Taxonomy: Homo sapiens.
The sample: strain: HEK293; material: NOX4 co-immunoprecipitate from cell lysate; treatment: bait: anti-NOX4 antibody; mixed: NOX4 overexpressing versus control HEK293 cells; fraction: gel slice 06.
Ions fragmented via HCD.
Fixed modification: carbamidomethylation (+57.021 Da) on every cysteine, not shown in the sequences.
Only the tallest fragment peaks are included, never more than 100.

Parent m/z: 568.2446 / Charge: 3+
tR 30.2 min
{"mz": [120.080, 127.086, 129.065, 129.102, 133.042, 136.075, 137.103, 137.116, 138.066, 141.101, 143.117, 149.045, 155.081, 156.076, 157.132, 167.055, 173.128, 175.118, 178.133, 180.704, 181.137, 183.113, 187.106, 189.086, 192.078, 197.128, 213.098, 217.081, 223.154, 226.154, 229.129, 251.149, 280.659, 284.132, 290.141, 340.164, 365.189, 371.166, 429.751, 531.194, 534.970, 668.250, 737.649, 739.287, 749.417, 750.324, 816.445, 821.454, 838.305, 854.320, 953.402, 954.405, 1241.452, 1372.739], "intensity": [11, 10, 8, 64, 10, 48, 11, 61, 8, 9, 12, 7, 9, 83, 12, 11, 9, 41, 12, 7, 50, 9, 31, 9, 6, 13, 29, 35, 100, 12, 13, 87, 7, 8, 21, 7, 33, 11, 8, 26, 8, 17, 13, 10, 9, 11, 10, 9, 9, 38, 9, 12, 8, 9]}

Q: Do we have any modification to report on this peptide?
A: The answer is no.

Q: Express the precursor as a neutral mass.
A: With 1.00728 as the proton mass, (m/z − 1.00728) × 3 = 1701.712 Da.

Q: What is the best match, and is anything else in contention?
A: {"HLGGPCQVDAHCSAGH": "99%"}

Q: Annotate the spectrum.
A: int GP-CO at 127.086, int AG at 129.065, imm C(cam) at 133.042, y1-H2O at 138.066, int GP at 155.081, y1 at 156.076, y2 at 213.098, a2 at 223.154, b2 at 251.149, y3 at 284.132, b4 at 365.189, y4 at 371.166, y5 at 531.194, y6 at 668.250, y7 at 739.287, b7 at 750.324, y8 at 854.320, y9 at 953.402, y11 at 1241.452

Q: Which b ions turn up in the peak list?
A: b2, b4 and b7.